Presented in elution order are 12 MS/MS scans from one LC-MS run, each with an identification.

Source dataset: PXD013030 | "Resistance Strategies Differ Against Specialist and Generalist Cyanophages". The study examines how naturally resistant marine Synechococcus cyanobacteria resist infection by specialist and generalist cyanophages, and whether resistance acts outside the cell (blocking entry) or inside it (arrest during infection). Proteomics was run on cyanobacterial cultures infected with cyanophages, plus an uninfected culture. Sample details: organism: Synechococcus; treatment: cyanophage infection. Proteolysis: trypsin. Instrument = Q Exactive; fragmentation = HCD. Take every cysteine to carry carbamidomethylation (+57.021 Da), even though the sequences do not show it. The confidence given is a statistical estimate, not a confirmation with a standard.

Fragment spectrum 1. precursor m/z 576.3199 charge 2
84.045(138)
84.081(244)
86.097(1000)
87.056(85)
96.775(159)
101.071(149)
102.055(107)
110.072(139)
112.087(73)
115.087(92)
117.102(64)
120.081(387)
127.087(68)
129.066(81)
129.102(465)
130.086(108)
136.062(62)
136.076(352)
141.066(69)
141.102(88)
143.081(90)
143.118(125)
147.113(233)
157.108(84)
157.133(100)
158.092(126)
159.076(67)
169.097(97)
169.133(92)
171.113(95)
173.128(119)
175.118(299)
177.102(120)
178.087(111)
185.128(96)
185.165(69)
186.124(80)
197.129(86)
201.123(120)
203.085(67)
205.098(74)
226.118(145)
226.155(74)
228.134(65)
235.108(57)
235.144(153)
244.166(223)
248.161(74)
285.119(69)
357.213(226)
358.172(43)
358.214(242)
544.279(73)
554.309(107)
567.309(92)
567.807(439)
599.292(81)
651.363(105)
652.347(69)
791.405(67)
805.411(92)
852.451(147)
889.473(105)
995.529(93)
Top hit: RVFTFPTAGR (90%)
Modifications: none; Chemical formula: C53H82N16O13; Explained intensity: 19%; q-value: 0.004; Measured neutral mass: 1150.625 Da
Peak assignments: 112.087 immonium R-NH3, 120.081 immonium F, 157.108 y1-H2O, 158.092 y1-NH3, 175.118 y1, 567.309 parent-H2O++, 567.807 parent-NH3++, 651.363 b5, 995.529 y9

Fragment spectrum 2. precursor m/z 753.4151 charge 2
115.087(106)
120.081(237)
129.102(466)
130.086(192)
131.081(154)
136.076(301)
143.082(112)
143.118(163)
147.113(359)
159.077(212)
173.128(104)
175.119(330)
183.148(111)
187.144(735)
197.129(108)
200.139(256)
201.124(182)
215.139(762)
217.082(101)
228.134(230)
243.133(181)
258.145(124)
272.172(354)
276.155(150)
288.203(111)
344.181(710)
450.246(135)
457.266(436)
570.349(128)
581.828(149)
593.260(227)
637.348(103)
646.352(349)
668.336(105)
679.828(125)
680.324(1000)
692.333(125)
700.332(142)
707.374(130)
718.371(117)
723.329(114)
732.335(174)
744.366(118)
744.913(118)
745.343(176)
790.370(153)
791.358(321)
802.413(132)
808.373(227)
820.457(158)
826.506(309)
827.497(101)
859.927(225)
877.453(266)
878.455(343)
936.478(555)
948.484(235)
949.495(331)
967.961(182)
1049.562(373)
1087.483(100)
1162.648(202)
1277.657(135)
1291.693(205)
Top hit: TLELLKQPGSYEK (99%)
Modifications: none; Chemical formula: C68H112N16O22; Explained intensity: 54%; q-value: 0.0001; Measured neutral mass: 1504.816 Da
Peak assignments: 129.102 y1-H2O, 130.086 y1-NH3, 136.076 immonium Y, 147.113 y1, 187.144 a2, 197.129 b2-H2O, 215.139 b2, 243.133 int. LE, 258.145 y2-H2O, 276.155 y2, 344.181 b3, 457.266 b4, 570.349 b5, 581.828 y10++, 637.348 y11-H2O++, 646.352 y11++, 680.324 y6, 790.370 y7-H2O, 791.358 y7-NH3, 826.506 b7, 936.478 y8, 1049.562 y9, 1162.648 y10, 1291.693 y11

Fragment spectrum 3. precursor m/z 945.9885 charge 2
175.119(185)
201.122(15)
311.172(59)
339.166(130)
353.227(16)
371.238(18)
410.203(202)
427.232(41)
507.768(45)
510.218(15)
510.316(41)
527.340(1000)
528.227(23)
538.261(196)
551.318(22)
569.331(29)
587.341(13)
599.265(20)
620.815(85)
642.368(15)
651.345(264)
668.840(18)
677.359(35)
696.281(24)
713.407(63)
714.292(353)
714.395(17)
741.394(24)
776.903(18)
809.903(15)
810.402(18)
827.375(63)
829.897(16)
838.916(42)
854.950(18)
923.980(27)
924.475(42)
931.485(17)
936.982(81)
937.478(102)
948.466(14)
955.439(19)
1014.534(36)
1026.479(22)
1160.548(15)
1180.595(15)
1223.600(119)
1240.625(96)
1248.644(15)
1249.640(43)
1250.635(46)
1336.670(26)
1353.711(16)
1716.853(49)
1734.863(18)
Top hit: [Gln->pyro-Glu]-QAGVAQLPEATEADPVRR (99%)
Modifications: cyclisation to pyroglutamate on the N-terminus; Chemical formula: C80H131N25O28; Explained intensity: 75%; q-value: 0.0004; Measured neutral mass: 1889.962 Da
Peak assignments: 175.119 y1, 311.172 a4, 339.166 b4, 353.227 int. PVR, 410.203 b5, 507.768 y9++, 510.316 y4-NH3, 527.340 y4, 528.227 int. PEATE, 538.261 b6, 599.265 int. PEATEA, 620.815 y11++, 642.368 y5, 651.345 b7, 668.840 y12-NH3++, 677.359 y12++, 713.407 y6, 741.394 y13++, 776.903 y14++, 854.950 y16++, 936.982 parent-H2O++, 937.478 parent-NH3++, 1014.534 y9, 1160.548 b12-H2O, 1223.600 y11-NH3, 1240.625 y11, 1353.711 y12, 1716.853 b17

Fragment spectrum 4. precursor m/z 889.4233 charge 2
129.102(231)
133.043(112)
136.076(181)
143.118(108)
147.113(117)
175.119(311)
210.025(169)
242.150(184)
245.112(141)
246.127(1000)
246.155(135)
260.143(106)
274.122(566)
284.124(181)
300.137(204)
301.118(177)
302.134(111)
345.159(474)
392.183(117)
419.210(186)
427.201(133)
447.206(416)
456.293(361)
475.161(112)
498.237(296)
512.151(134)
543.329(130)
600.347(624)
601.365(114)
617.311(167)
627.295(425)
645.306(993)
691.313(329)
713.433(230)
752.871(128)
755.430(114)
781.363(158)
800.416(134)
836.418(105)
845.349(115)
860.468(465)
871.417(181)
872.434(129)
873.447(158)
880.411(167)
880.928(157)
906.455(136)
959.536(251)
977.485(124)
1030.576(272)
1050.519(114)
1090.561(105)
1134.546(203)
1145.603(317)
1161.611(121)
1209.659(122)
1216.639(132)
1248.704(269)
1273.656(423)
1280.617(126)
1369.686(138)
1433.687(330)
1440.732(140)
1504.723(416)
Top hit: CIACGADAVM[Oxidation]IGSPIAR (99%)
Modifications: oxidation on M10; Chemical formula: C72H124N22O24S3; Explained intensity: 48%; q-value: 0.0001; Measured neutral mass: 1776.832 Da
Peak assignments: 133.043 a1, 175.119 y1, 246.127 a2, 246.155 y2, 274.122 b2, 345.159 b3, 456.293 y4, 543.329 y5, 600.347 y6, 713.433 y7, 752.871 y15++, 860.468 y8, 880.411 parent-H2O++, 959.536 y9, 1030.576 y10, 1145.603 y11, 1209.659 y13-CH4SO, 1216.639 y12, 1273.656 y13, 1369.686 y14-CH4SO, 1433.687 y14, 1440.732 y15-CH4SO, 1504.723 y15

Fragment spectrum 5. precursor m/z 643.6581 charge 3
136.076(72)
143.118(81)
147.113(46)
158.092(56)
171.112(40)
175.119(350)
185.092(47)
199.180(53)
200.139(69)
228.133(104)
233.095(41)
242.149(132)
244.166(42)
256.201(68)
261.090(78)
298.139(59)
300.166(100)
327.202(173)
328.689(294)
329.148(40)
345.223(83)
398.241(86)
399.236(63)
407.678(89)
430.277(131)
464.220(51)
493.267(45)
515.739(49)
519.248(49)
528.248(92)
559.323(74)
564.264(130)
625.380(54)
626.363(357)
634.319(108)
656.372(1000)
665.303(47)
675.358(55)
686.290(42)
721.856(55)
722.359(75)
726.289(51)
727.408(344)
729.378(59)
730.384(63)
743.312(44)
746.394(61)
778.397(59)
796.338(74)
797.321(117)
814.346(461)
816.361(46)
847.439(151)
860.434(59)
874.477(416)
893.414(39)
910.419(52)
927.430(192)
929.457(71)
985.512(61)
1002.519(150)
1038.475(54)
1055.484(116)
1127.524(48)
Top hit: QFHSGEGAIQFAPEAIAR (99%)
Modifications: none; Chemical formula: C86H129N25O26; Explained intensity: 58%; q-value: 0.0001; Measured neutral mass: 1927.952 Da
Peak assignments: 158.092 y1-NH3, 175.119 y1, 242.149 int. IQ, 298.139 int. APE, 328.689 y6++, 407.678 b8++, 430.277 y4, 464.220 b9++, 519.248 b10-H2O++, 528.248 b10++, 559.323 y5, 656.372 y6, 686.290 b6, 726.289 b7-NH3, 727.408 y7, 743.312 b7, 796.338 b8-H2O, 797.321 b8-NH3, 814.346 b8, 874.477 y8, 927.430 b9, 985.512 y9-NH3, 1055.484 b10

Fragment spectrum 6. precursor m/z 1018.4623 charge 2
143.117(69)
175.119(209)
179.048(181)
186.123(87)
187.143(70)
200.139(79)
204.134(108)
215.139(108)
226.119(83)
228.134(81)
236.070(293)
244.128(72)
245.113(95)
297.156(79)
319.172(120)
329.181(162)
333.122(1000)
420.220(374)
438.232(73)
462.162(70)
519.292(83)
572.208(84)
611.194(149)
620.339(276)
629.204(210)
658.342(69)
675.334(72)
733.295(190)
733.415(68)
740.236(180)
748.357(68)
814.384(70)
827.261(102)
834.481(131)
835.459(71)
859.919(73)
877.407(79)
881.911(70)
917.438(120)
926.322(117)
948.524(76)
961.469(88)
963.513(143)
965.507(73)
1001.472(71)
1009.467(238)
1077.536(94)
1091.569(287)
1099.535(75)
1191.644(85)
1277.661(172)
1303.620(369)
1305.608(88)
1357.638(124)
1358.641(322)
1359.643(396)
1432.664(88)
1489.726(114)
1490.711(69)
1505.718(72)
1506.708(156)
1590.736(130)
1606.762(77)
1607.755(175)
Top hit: SDDKGTEPETVEYFSFGK (99%)
Modifications: none; Chemical formula: C90H130N20O34; Explained intensity: 23%; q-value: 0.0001; Measured neutral mass: 2034.910 Da
Peak assignments: 186.123 y2-H2O, 204.134 y2, 420.220 y4-H2O, 438.232 y4, 733.295 b7, 748.357 y6, 859.919 y15++, 877.407 y7, 917.438 y16++, 1009.467 parent-H2O++, 1077.536 y9, 1303.620 y11, 1432.664 y12, 1590.736 y14

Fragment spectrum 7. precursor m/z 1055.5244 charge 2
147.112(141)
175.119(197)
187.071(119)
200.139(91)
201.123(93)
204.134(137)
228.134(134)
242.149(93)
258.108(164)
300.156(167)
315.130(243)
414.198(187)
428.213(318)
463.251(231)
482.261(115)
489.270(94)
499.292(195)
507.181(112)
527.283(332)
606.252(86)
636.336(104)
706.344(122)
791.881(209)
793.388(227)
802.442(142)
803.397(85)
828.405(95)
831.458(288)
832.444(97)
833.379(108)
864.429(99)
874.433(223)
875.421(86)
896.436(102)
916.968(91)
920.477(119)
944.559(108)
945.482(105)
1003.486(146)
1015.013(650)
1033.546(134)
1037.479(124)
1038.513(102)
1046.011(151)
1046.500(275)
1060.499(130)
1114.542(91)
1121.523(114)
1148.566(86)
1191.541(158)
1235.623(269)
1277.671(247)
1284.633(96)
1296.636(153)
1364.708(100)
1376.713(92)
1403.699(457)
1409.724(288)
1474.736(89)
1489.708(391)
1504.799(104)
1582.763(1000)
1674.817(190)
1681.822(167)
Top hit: NYNDVQVGDKIEVFDQVK (90%)
Modifications: none; Chemical formula: C93H144N24O32; Explained intensity: 12%; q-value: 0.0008; Measured neutral mass: 2109.034 Da
Peak assignments: 147.112 y1, 489.270 y4, 507.181 b4, 606.252 b5, 636.336 y5, 802.442 y14++, 833.379 b7, 864.429 y7, 916.968 y16++, 1277.671 y11, 1474.736 b13, 1504.799 y13

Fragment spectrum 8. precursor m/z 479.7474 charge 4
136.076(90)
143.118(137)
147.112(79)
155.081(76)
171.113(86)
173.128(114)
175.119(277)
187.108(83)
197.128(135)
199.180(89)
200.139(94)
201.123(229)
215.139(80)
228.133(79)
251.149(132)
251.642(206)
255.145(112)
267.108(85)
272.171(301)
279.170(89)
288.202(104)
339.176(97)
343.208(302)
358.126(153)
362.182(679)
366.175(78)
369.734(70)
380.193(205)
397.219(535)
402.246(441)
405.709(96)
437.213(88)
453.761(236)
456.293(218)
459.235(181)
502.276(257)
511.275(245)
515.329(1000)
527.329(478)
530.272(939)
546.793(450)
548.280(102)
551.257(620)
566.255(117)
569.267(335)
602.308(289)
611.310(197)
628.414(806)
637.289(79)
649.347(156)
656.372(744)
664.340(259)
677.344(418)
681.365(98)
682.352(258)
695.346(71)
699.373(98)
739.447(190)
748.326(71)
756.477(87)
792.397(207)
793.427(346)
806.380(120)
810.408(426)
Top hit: EIHPAFEADLHEALAPR (99%)
Modifications: none; Chemical formula: C86H130N24O26; Explained intensity: 52%; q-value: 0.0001; Measured neutral mass: 1914.960 Da
Peak assignments: 175.119 y1, 215.139 a2, 251.149 int. IH, 255.145 y2-NH3, 267.108 int. HE, 272.171 y2, 339.176 b6-H2O++, 343.208 y3, 362.182 b3-H2O, 366.175 int. DLH, 380.193 b3, 397.219 y7++, 437.213 int. ADLH, 453.761 y8++, 456.293 y4, 459.235 b4-H2O, 511.275 y9++, 527.329 y5, 530.272 b5-H2O, 546.793 y10++, 548.280 b5, 602.308 y11-H2O++, 611.310 y11++, 656.372 y6, 677.344 b6-H2O, 695.346 b6, 793.427 y7, 806.380 b7-H2O

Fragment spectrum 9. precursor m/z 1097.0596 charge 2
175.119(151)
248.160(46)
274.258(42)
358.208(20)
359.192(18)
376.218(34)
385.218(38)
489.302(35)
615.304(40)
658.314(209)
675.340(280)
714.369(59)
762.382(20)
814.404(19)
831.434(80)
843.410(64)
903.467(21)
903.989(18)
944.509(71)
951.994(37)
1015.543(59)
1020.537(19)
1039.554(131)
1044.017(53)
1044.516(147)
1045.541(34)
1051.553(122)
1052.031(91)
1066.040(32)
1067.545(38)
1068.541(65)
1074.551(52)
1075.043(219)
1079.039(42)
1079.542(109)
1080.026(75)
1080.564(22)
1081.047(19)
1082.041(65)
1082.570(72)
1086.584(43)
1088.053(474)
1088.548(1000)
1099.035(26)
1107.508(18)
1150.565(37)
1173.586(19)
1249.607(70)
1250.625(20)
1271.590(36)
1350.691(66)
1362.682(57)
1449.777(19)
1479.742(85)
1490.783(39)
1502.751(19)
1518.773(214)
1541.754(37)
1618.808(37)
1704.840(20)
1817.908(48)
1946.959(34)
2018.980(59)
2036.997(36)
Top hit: CLNGLRETYAALGVPTGSASR (90%)
Modifications: only the fixed ones; Chemical formula: C92H153N29O31S; Explained intensity: 60%; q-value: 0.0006; Measured neutral mass: 2192.105 Da
Peak assignments: 175.119 y1, 658.314 y7-NH3, 675.340 y7, 714.369 b6, 814.404 y9-NH3, 831.434 y9, 843.410 b7, 903.467 y18++, 944.509 y10, 951.994 y19-NH3++, 1015.543 y11, 1086.584 y12, 1088.053 parent-H2O++, 1088.548 parent-NH3++, 1107.508 b9, 1249.607 b11, 1350.691 y14, 1362.682 b12, 1479.742 y15, 1518.773 b14, 1618.808 y16-NH3, 2018.980 b20
Likely co-fragmented peptide: DLRPLPEAQAYGTEYIQTK (2+), giving 248.160 y2, 376.218 y3, 385.218 b3, 489.302 y4, 1020.537 b9, 1541.754 b14, 1817.908 b16

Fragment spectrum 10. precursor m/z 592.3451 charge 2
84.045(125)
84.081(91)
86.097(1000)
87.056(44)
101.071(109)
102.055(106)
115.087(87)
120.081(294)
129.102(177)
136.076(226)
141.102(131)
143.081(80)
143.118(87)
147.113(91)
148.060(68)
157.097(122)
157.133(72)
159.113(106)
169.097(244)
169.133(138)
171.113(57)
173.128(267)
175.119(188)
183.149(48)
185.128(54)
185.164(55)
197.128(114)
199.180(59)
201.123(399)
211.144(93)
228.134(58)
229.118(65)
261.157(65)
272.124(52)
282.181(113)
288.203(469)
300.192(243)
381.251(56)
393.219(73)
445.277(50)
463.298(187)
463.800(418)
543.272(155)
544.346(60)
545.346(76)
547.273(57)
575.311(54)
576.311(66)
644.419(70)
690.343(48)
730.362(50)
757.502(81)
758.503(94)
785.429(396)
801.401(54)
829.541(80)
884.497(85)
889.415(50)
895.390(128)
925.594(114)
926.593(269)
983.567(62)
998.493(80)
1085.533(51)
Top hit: SLVVPVWVER (90%)
Modifications: none; Chemical formula: C56H90N14O14; Explained intensity: 36%; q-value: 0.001; Measured neutral mass: 1182.676 Da
Peak assignments: 84.045 immonium E-H2O, 86.097 immonium L/I, 102.055 immonium E, 173.128 a2, 175.119 y1, 201.123 b2, 282.181 b3-H2O, 300.192 b3, 381.251 b4-H2O, 393.219 y6++, 785.429 y6, 884.497 y7, 983.567 y8

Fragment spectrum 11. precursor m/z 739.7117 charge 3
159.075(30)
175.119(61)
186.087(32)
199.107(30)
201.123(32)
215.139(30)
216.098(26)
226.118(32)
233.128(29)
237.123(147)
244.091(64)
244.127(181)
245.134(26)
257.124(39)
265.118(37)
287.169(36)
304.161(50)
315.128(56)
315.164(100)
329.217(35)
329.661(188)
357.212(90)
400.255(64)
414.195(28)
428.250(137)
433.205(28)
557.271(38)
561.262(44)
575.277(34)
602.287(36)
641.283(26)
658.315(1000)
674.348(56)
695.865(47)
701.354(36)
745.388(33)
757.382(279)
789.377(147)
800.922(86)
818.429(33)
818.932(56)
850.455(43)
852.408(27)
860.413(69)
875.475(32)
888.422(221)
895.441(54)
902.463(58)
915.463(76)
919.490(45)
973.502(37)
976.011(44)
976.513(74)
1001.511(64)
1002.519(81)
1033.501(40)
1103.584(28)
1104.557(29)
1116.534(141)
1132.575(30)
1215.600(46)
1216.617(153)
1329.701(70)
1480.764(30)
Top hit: SGVIAPYGGSLVDLMVPQEER (99%)
Modifications: none; Chemical formula: C97H157N25O32S; Explained intensity: 65%; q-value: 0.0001; Measured neutral mass: 2216.113 Da
Peak assignments: 175.119 y1, 201.123 int. SL, 226.118 b3-H2O, 244.127 b3, 245.134 int. LM, 304.161 y2, 315.164 int. GGSL, 329.217 a4, 329.661 y5++, 357.212 b4, 400.255 a5, 428.250 b5, 433.205 y3, 561.262 y4, 575.277 int. PYGGSL, 641.283 y5-NH3, 658.315 y5, 745.388 b8, 757.382 y6, 888.422 y7, 895.441 y16++, 1001.511 y8, 1002.519 b11, 1116.534 y9, 1215.600 y10, 1216.617 b13, 1329.701 b14

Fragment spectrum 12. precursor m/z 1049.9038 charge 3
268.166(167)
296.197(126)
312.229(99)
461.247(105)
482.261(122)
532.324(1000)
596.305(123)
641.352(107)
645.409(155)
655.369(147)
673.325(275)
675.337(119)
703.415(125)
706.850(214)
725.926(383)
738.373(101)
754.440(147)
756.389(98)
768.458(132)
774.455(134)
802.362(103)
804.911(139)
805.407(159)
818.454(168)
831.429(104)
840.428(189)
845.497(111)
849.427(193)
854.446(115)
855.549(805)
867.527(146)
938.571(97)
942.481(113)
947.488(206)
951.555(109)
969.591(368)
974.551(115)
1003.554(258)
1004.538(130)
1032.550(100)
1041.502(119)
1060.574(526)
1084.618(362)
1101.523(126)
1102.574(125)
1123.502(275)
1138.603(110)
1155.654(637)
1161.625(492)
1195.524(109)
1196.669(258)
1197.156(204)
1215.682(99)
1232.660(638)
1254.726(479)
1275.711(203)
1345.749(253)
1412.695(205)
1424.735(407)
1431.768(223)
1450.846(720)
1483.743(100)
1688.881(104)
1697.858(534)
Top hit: LTAPSQGTPIRFENGQPVVADNPIIPFIR (90%)
Modifications: none; Chemical formula: C143H227N39O41; Explained intensity: 50%; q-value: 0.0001; Measured neutral mass: 3146.690 Da
Peak assignments: 268.166 b3-H2O, 296.197 int. PVV, 482.261 int. PVVAD, 532.324 y4, 596.305 int. PVVADN, 645.409 y5, 725.926 y13++, 738.373 b8-H2O, 756.389 b8, 840.428 b16-H2O++, 849.427 b16++, 855.549 y7, 947.488 b18++, 969.591 y8, 1004.538 y18-H2O++, 1032.550 b20++, 1084.618 y9, 1155.654 y10, 1196.669 y21++, 1254.726 y11, 1431.768 y26++, 1450.846 y13, 1697.858 b16